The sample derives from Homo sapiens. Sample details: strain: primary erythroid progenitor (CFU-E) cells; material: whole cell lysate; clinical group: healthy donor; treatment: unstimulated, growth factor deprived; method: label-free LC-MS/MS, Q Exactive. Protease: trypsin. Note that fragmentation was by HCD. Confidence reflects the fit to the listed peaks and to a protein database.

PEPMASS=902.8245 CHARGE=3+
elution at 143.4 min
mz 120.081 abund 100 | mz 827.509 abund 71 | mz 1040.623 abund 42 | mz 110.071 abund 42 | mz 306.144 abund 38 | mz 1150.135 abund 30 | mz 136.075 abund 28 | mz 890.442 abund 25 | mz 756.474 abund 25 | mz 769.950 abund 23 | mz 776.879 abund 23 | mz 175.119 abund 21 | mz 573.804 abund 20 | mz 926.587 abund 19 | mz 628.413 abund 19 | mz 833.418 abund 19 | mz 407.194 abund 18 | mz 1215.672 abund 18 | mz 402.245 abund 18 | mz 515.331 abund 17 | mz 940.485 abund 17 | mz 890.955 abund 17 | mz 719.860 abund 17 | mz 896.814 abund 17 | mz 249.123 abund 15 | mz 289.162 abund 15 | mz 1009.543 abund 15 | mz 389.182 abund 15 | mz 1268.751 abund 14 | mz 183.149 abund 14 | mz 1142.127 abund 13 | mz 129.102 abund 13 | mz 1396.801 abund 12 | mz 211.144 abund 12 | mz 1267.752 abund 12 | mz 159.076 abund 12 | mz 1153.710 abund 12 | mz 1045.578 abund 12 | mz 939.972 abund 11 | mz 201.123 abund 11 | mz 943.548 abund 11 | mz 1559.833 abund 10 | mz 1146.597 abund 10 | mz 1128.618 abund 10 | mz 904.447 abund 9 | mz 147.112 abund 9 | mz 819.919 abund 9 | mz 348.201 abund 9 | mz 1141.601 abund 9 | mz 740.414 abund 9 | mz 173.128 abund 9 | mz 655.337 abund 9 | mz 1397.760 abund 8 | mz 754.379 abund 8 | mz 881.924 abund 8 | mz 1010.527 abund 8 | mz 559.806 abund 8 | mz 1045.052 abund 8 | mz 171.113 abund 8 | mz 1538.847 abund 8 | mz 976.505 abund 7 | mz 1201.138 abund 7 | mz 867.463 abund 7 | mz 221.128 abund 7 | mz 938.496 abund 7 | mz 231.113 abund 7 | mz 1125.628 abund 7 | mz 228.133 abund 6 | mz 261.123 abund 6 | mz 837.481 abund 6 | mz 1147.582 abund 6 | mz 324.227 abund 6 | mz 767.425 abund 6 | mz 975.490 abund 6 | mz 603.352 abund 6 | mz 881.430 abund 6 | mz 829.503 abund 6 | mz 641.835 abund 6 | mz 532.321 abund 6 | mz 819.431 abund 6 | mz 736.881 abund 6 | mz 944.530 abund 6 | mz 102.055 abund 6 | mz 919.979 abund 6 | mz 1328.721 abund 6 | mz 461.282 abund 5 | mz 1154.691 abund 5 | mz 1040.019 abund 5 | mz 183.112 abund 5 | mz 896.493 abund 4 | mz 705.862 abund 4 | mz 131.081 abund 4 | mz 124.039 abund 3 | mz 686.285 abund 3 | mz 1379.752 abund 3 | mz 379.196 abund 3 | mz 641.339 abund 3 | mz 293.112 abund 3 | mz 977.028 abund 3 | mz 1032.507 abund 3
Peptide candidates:
1) TGFTPLHIAAHYENLNVAQLLLNR with an M+1 precursor | 0.90
Formula: C123H193N35O34
Monoisotopic mass: 2704.4449 Da
Matched intensity: 72%
Cleavages seen: 21 of 23
Protein match: Ankyrin-1 (ANK1, P16157)
Taxon: Homo sapiens
Order not shown by the fragments: T1-G2, P5-L6
Matched peaks:
ion	m/z
y1	175.119
y2	289.162
y3	402.245
y4	515.331
y5	628.413
y6	756.474
y7	827.509
y8	926.587
y9	1040.623
y10	1153.710
y11	1267.752
y12	1396.801
y13	1559.833
y16^2	919.979
y18^2	1045.052
y20^2	1150.135
b2	159.076
b3	306.144
b4	407.194
b7	754.379
b8	867.463
b9	938.496
b10	1009.543
b11	1146.597
b11^2	573.804
b12^2	655.337
b13^2	719.860
b14^2	776.879
b15^2	833.418
b16^2	890.442
b17^2	939.972
b18^2	975.490
y12-NH3	1379.752
b4-H2O	389.182
b16-H2O^2	881.430
b16-NH3^2	881.924
a2	131.081
a4	379.196
parent-H2O^3	896.493
parent-NH3^3	896.814
int VA	171.113
int PL-CO	183.149
int PL	211.144
int FT-CO	221.128
int NL	228.133
int FT-H2O	231.113
int FT	249.123
int YE	293.112
int PLH	348.201
int PLHIA	532.321
imm E	102.055
imm H	110.071
imm F	120.081
imm Y	136.075
y11 13C	1268.751